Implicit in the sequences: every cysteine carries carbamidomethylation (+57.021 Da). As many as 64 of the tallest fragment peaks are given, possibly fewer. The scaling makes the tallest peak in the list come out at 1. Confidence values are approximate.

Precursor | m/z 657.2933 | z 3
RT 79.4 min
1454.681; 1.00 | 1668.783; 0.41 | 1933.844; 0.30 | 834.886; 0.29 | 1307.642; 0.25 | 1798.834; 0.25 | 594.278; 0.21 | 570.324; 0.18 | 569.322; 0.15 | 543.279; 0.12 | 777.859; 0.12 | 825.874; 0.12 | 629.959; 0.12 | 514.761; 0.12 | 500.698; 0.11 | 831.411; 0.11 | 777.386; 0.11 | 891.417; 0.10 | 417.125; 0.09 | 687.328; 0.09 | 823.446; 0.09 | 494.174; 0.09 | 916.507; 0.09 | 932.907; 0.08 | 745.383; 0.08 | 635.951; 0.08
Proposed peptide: DGEDVM[Oxidation]FDETFVHWVK
Confidence: 90%
Could also be: none in contention
Modified residues: oxidation on M6
Elemental formula: C89H124N20O29S
Theoretical neutral mass: 1968.8564 Da
Mass error: +0.9 ppm
Intensity explained: 57%
Bonds covered: 6 of 15
Precursor neutral mass: 1968.858 Da
Annotation: 1454.681 [y11] | 1668.783 [y13] | 834.886 [y13^2] | 1307.642 [y10] | 569.322 [y4] | 825.874 [y13-H2O^2] | 514.761 [y8-NH3^2] | 777.386 [y12^2] | 417.125 [b4] | 916.507 [y7] | 745.383 [y12-CH4SO^2]

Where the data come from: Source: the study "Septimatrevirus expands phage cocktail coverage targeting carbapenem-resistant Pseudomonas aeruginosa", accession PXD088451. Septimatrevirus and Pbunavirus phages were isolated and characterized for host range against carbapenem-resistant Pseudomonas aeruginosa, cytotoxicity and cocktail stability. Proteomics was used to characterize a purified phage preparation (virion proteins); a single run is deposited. enzyme=trypsin. Instrument of acquisition: timsTOF HT.